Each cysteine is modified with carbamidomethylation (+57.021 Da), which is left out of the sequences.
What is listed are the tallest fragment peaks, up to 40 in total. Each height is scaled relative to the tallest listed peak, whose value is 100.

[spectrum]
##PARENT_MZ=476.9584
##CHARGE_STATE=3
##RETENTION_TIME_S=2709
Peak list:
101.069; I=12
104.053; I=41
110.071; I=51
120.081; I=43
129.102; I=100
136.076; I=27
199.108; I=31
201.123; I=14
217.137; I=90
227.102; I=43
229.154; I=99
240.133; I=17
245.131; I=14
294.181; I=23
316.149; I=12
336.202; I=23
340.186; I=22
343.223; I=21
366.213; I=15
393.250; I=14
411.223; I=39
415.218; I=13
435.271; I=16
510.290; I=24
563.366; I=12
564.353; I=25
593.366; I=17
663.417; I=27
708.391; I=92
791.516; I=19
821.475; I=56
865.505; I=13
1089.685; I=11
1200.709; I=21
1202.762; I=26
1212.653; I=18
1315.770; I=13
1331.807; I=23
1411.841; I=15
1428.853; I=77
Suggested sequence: PELAVQKVVVHPL
Confidence: 0.99
PTMs: none
Monoisotopic mass: 1427.8500 Da
Precursor error: +2.3 ppm
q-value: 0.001
Protein: 26S proteasome non-ATPase regulatory subunit 7 (PSMD7, P51665)
Neutral mass: 1427.853 Da
Order not fixed by the main ion series: P12-L13
Ions assigned: 110.071 -> immonium H | 199.108 -> a2 | 227.102 -> b2 | 229.154 -> y2 | 336.202 -> int VVH | 340.186 -> b3 | 366.213 -> y3 | 411.223 -> b4 | 435.271 -> int VVVH | 510.290 -> b5 | 564.353 -> y5 | 593.366 -> y11-NH3++ | 663.417 -> y6 | 791.516 -> y7 | 865.505 -> b8 | 1089.685 -> y10 | 1200.709 -> b11 | 1202.762 -> y11 | 1331.807 -> y12 | 1428.853 -> precursor

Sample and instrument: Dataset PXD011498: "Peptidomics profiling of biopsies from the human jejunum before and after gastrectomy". The material is from Homo sapiens. Recorded for this sample: material: jejunum biopsy tissue; extract: peptides, guanidine HCl homogenate, acetonitrile precipitation, HLB solid phase extraction, reduced and alkylated. Digestion: none; peptides measured without protease treatment. Analysis was carried out on Q Exactive.